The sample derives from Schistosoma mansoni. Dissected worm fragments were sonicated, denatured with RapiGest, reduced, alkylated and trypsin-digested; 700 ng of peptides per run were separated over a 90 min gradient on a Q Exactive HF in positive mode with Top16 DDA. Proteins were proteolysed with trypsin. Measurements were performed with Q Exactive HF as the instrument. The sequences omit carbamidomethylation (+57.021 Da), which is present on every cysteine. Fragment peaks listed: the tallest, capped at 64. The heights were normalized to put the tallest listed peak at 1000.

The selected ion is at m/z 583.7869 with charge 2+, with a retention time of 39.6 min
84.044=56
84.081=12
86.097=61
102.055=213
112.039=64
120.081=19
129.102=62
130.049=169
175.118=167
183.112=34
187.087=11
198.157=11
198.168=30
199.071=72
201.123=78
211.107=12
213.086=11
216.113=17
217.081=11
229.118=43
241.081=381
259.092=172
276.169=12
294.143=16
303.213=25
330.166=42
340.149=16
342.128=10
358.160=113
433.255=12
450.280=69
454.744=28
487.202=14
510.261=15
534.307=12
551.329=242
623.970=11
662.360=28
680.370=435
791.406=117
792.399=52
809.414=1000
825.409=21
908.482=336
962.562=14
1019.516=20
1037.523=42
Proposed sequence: (ac)-SEVEETFKR
Reliability: near certain
Modified residues: acetylation on the N-terminus
Calculated monoisotopic mass: 1165.5615 Da
Mass error: -1.9 ppm
Share of listed intensity explained: 88%
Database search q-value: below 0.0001
Protein match: Dynein light chain roadblock (Q15ET8)
Residues: 2-10
Neutral mass: 1165.559 Da
Ion assignments:
Imm-E-H2O	84.044
Imm-K-NH3	84.081
a1	102.055
Imm-F	120.081
b1	130.049
y1	175.118
int. EV-CO	201.123
int. EV-H2O	211.107
int. EV	229.118
b2-H2O	241.081
b2	259.092
y4^2+	276.169
y2	303.213
a3	330.166
b3-H2O	340.149
b3	358.160
y3-NH3	433.255
y3	450.280
y7^2+	454.744
b4	487.202
y8-H2O^2+	510.261
y4-NH3	534.307
y4	551.329
y5-H2O	662.360
y5	680.370
y6-H2O	791.406
y6	809.414
y7	908.482
y8-H2O	1019.516
y8	1037.523